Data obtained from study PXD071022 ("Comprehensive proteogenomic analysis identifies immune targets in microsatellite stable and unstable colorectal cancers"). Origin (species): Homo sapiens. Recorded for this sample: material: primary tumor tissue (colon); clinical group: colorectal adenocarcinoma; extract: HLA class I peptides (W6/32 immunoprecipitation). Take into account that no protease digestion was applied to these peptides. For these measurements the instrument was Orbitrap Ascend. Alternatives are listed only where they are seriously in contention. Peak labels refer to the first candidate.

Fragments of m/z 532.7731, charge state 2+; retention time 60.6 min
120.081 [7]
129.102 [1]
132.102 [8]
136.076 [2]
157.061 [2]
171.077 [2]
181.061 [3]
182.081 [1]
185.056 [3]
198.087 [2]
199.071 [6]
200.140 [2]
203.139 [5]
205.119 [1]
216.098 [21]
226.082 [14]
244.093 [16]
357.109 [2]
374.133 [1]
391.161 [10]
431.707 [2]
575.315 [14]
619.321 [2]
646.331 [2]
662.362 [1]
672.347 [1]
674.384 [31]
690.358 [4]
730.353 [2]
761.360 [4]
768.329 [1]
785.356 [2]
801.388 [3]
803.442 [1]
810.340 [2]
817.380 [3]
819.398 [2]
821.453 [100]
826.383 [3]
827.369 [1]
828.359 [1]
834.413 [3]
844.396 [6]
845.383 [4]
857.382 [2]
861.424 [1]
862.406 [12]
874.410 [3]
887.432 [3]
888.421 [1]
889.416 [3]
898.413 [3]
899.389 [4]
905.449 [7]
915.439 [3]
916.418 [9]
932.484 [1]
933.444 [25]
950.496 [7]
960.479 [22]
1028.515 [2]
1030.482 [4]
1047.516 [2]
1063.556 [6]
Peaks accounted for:
132.102 → y1
203.139 → y2
575.315 → y5
674.384 → y6
821.453 → y7
950.496 → y8
244.093 → b2
391.161 → b3
646.331 → b5
761.360 → b6
862.406 → b7
431.707 → b7 2+
933.444 → b8
803.442 → y7-H2O
932.484 → y8-H2O
226.082 → b2-H2O
374.133 → b3-NH3
844.396 → b7-H2O
845.383 → b7-NH3
915.439 → b8-H2O
916.418 → b8-NH3
216.098 → a2
834.413 → a7
905.449 → a8
120.081 → immonium F
Assignment: NEFVRDTAL
Assignment confidence: 99%
Formula: C46H73N13O16